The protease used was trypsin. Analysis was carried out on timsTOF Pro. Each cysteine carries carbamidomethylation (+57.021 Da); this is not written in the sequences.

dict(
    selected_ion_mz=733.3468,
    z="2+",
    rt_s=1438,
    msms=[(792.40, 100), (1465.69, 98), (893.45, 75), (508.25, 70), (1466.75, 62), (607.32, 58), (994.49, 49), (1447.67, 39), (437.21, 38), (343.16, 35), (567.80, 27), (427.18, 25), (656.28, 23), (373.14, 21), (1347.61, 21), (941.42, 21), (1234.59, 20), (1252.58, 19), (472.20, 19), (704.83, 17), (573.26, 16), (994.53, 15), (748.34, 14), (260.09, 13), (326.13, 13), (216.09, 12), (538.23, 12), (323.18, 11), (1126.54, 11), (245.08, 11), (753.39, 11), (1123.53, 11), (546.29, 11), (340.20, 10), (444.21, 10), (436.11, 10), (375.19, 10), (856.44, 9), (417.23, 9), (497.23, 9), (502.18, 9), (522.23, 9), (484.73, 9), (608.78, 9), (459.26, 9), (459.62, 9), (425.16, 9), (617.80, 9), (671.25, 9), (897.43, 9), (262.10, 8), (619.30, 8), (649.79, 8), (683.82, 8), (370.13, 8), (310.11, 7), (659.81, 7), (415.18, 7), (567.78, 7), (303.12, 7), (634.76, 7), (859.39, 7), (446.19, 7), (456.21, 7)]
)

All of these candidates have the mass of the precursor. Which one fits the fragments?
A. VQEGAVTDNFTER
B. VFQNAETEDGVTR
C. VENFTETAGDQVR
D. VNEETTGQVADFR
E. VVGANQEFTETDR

D

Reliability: very high, 99%
Ion assignments: b(3)-NH3 326.13, b(3) 343.16, int NEE 373.14, y(3) 437.21, a(4) 444.21, b(4) 472.20, y(4) 508.25, b(5) 573.26, y(5) 607.32, y(11)-H2O(2+) 617.80, b(6)-H2O 656.28, y(12)(2+) 683.82, y(7) 792.40, b(8) 859.39, y(8) 893.45, b(9)-NH3 941.42, y(9) 994.49, y(10) 1123.53, y(11)-H2O 1234.59, y(11) 1252.58, p 1465.69